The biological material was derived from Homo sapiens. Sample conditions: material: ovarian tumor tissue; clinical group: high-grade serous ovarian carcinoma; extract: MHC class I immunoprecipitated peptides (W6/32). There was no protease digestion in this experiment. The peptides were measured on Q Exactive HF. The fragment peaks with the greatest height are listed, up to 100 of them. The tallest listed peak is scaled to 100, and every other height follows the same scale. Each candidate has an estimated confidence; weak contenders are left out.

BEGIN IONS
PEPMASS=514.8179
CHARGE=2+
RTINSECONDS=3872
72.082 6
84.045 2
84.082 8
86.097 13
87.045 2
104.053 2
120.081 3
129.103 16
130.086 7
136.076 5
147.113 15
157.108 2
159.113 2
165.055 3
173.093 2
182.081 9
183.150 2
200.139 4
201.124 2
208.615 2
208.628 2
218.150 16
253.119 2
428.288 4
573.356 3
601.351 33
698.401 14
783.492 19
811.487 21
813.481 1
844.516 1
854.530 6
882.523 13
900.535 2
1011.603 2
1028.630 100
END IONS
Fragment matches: 84.082 (imm(K-NH3)), 86.097 (imm(L/I)), 104.053 (imm(M)), 129.103 (y_1-H2O), 130.086 (y_1-NH3), 147.113 (y_1), 200.139 (y_2-H2O), 201.124 (y_2-NH3), 218.150 (y_2), 428.288 (y_4), 573.356 (a_5), 601.351 (b_5), 698.401 (b_6), 783.492 (a_7), 811.487 (b_7), 854.530 (a_8), 882.523 (b_8), 1028.630 (precursor)
Proposed peptide: RLMSLPIAK, 0.99
PTMs: none | Mass error: +0.0 ppm | Explained intensity: 86% | Cleavages seen: 4 of 8 | Residues the ladder does not order: R1-L5